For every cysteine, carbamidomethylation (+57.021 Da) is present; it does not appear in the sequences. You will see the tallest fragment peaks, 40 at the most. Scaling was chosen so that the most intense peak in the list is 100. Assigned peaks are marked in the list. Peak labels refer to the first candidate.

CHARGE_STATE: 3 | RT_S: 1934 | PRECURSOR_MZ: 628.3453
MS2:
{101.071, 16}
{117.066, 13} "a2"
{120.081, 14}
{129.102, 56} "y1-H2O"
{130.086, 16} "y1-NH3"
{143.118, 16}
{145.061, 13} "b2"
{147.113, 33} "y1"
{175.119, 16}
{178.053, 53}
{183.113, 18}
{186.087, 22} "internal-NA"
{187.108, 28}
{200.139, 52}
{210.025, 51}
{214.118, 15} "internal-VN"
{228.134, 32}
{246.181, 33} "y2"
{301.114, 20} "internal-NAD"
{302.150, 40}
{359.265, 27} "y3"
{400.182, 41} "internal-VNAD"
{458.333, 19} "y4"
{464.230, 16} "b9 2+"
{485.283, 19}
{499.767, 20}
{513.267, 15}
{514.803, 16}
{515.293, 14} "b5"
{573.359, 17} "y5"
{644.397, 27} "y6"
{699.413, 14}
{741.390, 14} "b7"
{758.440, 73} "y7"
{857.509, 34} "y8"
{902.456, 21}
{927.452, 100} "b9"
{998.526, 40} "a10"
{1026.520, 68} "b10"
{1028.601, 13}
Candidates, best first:
- SGLTRPEEGVVNADVIVK [0.99]
Modifications: none; Molecular formula: C81H139N23O28; Theoretical neutral mass: 1882.0160 Da; Error: -1.0 ppm; Bonds covered: 12 of 17; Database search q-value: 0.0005; Precursor neutral mass: 1882.014 Da

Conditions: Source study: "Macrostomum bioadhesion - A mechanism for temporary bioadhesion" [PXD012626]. The sample analysed here came from Macrostomum lignano. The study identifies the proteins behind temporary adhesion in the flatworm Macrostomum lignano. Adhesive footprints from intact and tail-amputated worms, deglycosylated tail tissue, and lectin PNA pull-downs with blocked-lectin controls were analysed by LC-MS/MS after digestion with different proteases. Sample details: strain: DV1; material: adhesive footprints. The proteins underwent trypsin digestion. The fragmentation method was HCD, and the measurements were made on Q Exactive.